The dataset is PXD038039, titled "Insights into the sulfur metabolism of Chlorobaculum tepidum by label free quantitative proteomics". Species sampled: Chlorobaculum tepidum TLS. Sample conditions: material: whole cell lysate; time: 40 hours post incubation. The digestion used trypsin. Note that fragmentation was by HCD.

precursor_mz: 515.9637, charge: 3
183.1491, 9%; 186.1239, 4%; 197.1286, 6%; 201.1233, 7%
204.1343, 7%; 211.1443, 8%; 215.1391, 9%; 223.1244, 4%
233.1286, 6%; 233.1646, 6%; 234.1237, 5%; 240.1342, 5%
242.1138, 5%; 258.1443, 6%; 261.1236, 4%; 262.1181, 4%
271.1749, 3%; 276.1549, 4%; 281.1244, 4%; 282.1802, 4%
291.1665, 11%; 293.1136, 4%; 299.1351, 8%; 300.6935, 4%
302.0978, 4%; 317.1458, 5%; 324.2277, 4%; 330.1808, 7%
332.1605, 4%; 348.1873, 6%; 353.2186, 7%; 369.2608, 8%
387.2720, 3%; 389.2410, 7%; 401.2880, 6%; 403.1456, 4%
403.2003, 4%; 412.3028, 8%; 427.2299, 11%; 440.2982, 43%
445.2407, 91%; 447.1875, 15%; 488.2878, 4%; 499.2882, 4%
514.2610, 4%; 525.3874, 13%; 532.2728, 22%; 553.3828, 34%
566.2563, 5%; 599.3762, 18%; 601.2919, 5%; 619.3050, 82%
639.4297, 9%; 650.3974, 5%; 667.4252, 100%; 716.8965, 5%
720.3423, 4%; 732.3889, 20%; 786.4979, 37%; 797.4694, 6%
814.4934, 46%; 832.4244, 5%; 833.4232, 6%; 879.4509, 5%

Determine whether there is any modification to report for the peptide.
Nope.

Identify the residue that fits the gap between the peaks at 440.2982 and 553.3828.
A gap of 113.0846 fits leucine or isoleucine (L/I), residue mass 113.0841.

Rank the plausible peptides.
RVLALNFLSSPGSGK
Probability: 0.99

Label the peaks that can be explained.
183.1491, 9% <none>; 186.1239, 4% <y2-H2O>; 197.1286, 6% <none>; 201.1233, 7% <int LS>
204.1343, 7% <y2>; 211.1443, 8% <none>; 215.1391, 9% <none>; 223.1244, 4% <y5 2+>
233.1286, 6% <none>; 233.1646, 6% <none>; 234.1237, 5% <int NF-CO>; 240.1342, 5% <none>
242.1138, 5% <int SPG>; 258.1443, 6% <none>; 261.1236, 4% <none>; 262.1181, 4% <int NF>
271.1749, 3% <none>; 276.1549, 4% <none>; 281.1244, 4% <none>; 282.1802, 4% <none>
291.1665, 11% <y3>; 293.1136, 4% <none>; 299.1351, 8% <int PGSG>; 300.6935, 4% <none>
302.0978, 4% <none>; 317.1458, 5% <none>; 324.2277, 4% <none>; 330.1808, 7% <y4-H2O>
332.1605, 4% <none>; 348.1873, 6% <y4>; 353.2186, 7% <none>; 369.2608, 8% <b3>
387.2720, 3% <none>; 389.2410, 7% <none>; 401.2880, 6% <none>; 403.1456, 4% <none>
403.2003, 4% <none>; 412.3028, 8% <a4>; 427.2299, 11% <y5-H2O>; 440.2982, 43% <b4>
445.2407, 91% <y5>; 447.1875, 15% <none>; 488.2878, 4% <int LNFL>; 499.2882, 4% <none>
514.2610, 4% <y6-H2O>; 525.3874, 13% <a5>; 532.2728, 22% <y6>; 553.3828, 34% <b5>
566.2563, 5% <none>; 599.3762, 18% <none>; 601.2919, 5% <y7-H2O>; 619.3050, 82% <y7>
639.4297, 9% <a6>; 650.3974, 5% <b6-NH3>; 667.4252, 100% <b6>; 716.8965, 5% <none>
720.3423, 4% <none>; 732.3889, 20% <y8>; 786.4979, 37% <a7>; 797.4694, 6% <b7-NH3>
814.4934, 46% <b7>; 832.4244, 5% <none>; 833.4232, 6% <none>; 879.4509, 5% <y9>